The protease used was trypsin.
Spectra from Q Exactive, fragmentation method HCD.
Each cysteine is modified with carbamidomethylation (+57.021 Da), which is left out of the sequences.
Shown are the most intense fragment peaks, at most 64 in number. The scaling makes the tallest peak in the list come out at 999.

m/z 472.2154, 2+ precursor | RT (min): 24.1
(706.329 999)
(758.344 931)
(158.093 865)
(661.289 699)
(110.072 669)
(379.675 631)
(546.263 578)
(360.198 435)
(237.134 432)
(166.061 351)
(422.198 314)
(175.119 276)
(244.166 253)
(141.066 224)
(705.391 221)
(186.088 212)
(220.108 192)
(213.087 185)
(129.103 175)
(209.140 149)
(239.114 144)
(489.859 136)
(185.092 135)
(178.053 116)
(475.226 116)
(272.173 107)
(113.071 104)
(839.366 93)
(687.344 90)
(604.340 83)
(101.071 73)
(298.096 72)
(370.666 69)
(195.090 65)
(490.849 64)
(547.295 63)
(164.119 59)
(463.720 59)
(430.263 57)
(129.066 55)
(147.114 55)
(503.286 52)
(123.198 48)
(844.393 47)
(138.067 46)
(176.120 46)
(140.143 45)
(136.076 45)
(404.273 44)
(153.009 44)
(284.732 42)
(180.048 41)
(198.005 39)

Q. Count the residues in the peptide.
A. Length: 9 residues.

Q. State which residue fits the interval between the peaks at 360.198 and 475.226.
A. For a gap of 115.028, the match is aspartate (D), with residue mass 115.027.

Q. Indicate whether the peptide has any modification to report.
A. Modifications to report: none.

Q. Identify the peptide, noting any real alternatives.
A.
- NAPDADGQR, almost certain

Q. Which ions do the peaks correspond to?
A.
mz,ion
175.12,y1
360.20,y3
475.23,y4
546.26,y5
661.29,y6
758.34,y7
379.68,y7^2+
186.09,b2
370.67,y7-H2O^2+
158.09,a2
185.09,int(PD-CO)
213.09,int(PD)
101.07,imm Q

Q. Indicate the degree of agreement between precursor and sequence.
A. Compared with the calculated m/z (472.2150), the error amounts to +0.8 ppm.

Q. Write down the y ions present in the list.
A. y1, y3, y4, y5, y6 and y7.